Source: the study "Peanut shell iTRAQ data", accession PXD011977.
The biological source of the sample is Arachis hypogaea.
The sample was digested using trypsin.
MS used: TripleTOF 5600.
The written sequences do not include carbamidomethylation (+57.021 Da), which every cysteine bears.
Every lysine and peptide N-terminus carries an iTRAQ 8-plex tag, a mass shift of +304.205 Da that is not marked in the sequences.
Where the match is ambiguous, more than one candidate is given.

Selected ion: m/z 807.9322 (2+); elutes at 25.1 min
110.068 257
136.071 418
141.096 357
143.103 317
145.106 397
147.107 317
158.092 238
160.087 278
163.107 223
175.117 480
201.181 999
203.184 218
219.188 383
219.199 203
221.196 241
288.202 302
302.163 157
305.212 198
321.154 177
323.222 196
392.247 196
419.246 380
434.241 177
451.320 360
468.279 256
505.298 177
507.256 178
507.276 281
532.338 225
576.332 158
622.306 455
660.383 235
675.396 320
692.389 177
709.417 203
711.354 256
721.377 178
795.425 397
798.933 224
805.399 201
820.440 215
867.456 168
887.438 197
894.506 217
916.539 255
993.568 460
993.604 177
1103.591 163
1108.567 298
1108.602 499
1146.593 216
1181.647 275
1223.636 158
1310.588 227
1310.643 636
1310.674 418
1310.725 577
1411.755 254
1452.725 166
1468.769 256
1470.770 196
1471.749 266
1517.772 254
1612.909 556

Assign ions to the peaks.
175.12 = y1 +R; 795.43 = y7; 894.51 = y8 +V; 993.57 = y9 +V; 1108.60 = y10 +D; 1223.64 = y11 +D; 392.25 = b1 +S; 507.28 = b2 +D; 622.31 = b3 +D; 721.38 = b4 +V; 820.44 = b5 +V; 158.09 = y1-NH3; 321.15 = y2-NH3; 434.24 = y3-NH3; 1146.59 = b9-H2O; 798.93 = precursor-H2O++; 305.21 = whole tag

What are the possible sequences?
SDDVVSGLSLYR
Probability: 99%

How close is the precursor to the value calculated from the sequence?
Error -4.3 ppm vs. calculated m/z 807.9357.